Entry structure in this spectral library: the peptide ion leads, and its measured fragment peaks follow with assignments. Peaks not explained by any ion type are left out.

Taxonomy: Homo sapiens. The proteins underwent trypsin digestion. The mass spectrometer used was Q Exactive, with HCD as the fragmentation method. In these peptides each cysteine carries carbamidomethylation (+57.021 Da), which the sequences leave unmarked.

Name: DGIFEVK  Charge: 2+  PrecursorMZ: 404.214
692.399 : 48 y6,
635.376 : 124 y5,
522.291 : 999 y4,
395.210 : 18 p-H2O(2+),
390.202 : 29 internal-IFE,
375.223 : 111 y3,
357.213 : 127 y3-H2O,
318.191 : 85 y5(2+),
286.140 : 133 b3,
277.118 : 292 internal-FE,
268.130 : 24 b3-H2O,
261.650 : 25 y4(2+),
261.159 : 38 internal-IF,
258.144 : 95 a3,
249.123 : 176 internal-FE-CO,
246.181 : 404 y2,
233.165 : 45 internal-IF-CO,
228.169 : 41 y2-H2O,
173.055 : 143 b2,
171.112 : 27 internal-GI,
155.045 : 41 b2-H2O,
147.113 : 351 y1,
145.061 : 149 a2,
143.118 : 131 internal-GI-CO,
130.086 : 205 y1-NH3,
129.102 : 213 y1-H2O,
120.081 : 378 imm F
Confidence in the match: 99%